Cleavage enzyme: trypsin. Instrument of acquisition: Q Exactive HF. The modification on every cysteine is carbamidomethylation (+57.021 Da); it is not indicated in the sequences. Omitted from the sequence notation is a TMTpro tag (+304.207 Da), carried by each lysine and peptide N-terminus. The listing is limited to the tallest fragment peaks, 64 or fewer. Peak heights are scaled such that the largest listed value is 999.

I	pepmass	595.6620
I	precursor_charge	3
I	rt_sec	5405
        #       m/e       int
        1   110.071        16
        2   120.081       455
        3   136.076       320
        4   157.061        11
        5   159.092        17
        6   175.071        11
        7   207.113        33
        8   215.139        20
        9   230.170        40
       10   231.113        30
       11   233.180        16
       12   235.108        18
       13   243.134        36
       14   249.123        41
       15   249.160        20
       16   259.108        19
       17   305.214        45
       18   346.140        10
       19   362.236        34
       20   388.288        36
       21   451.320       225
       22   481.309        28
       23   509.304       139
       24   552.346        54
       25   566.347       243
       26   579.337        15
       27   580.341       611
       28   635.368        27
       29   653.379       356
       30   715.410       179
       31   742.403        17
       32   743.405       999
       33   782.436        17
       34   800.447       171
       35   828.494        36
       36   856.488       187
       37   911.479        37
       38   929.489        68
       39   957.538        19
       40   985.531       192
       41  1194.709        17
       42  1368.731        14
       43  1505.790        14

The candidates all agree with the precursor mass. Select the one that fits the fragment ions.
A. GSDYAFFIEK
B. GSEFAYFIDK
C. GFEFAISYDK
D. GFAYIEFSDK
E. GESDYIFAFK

D.

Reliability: 0.99
Peak annotations: 120.08: immonium F, 136.08: immonium Y, 207.11: internal AY-CO, 215.14: internal IE-CO, 235.11: internal AY, 243.13: internal IE, 305.21: cleaved tag, 362.24: b1, 451.32: y1, 481.31: a2, 509.30: b2, 552.35: a3, 566.35: y2, 580.34: b3, 635.37: y3-H2O, 653.38: y3, 715.41: a4, 743.41: b4, 782.44: y4-H2O, 800.45: y4, 828.49: a5, 856.49: b5, 911.48: y5-H2O, 929.49: y5, 957.54: a6, 985.53: b6